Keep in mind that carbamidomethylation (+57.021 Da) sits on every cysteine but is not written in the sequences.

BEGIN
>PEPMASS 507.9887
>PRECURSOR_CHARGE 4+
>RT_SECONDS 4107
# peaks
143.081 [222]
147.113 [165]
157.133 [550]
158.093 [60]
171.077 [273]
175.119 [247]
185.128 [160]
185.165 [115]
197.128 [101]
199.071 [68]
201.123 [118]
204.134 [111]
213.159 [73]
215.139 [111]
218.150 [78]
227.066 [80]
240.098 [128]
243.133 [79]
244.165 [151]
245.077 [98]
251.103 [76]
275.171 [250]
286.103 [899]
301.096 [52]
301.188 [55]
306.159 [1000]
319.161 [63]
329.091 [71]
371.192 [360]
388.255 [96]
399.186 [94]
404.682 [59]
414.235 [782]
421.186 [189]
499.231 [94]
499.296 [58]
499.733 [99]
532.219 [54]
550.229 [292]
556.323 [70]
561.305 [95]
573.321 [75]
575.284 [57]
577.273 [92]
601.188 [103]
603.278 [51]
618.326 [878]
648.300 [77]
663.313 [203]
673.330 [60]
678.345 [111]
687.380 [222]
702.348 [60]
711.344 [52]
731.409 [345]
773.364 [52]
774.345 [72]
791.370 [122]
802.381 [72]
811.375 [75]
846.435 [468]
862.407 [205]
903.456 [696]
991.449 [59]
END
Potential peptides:
1) ALEDETKNHEAQIQ(+0.98)DMR (99%)
PTMs: deamidation on Q14 | Formula: C82H133N25O33S | Precursor error: +1.9 ppm | Matched intensity: 30% | Bond coverage: 9 of 16 | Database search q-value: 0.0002 | From protein: Myosin-10 (Myh10, Q61879) | Position in protein: 1182-1198 | Organism: Mus musculus | Neutral mass: 2027.926 Da | Order not fixed by the main ion series: A1-L2, E3-H9
Matched peaks:
- 306.159: y2
- 157.133: a2
- 371.192: int(QIQ(+0.98))
- 550.229: y4
- 175.119: y1
- 862.407: y7
- 663.313: y5
- 421.186: y3
- 185.128: b2
- 791.370: y6
- 774.345: y6-NH3
- 158.093: y1-NH3
- 991.449: y8
- 532.219: y4-H2O
- 773.364: y6-H2O

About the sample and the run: This one is from Mus musculus. Sample conditions: material: whole brain lysate immunoprecipitate; treatment: anti-Gαo IP, GDP; dose: 100 µM nucleotide; extract: gel plug in-gel tryptic digest. Proteolytic enzyme: trypsin. Instrument: Q Exactive Plus, HCD.